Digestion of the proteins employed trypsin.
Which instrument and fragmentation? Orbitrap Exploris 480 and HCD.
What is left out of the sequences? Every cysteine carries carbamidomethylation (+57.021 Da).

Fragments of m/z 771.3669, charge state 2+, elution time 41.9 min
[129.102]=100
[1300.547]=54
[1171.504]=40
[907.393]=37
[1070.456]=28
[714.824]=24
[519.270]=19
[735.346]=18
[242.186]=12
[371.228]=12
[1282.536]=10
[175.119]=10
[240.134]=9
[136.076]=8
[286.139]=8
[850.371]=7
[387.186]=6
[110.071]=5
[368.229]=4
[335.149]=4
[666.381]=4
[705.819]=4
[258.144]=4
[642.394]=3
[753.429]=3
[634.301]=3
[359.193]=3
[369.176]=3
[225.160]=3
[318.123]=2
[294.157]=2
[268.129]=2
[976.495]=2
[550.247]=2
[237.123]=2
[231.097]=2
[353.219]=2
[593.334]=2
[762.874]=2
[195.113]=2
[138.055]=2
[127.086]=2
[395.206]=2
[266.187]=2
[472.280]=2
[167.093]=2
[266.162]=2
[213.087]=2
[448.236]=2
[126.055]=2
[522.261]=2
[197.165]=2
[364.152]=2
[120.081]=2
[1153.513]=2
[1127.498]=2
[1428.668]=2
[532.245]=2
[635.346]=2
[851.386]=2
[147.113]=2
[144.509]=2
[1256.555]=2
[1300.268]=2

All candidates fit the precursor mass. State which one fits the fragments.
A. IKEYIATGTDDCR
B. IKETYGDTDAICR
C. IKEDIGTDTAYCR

Answer: B
The b and y ions that match come to 8 for A, 16 for B and 8 for C.

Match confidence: almost certain, 99%
Peaks accounted for:
y1 175.119
y2 335.149
y3 448.236
y4 519.270
y5 634.301
y6 735.346
y7 850.371
y8 907.393
y9 1070.456
y10 1171.504
y11 1300.547
y12²⁺ 714.824
b2 242.186
b3 371.228
b4 472.280
b5 635.346
y2-NH3 318.123
y11-H2O 1282.536
y12-H2O²⁺ 705.819
b2-NH3 225.160
b3-H2O 353.219
int ET-H2O 213.087
int ET 231.097
int KE-H2O 240.134
int KE 258.144
int KET 359.193
immonium Y 136.076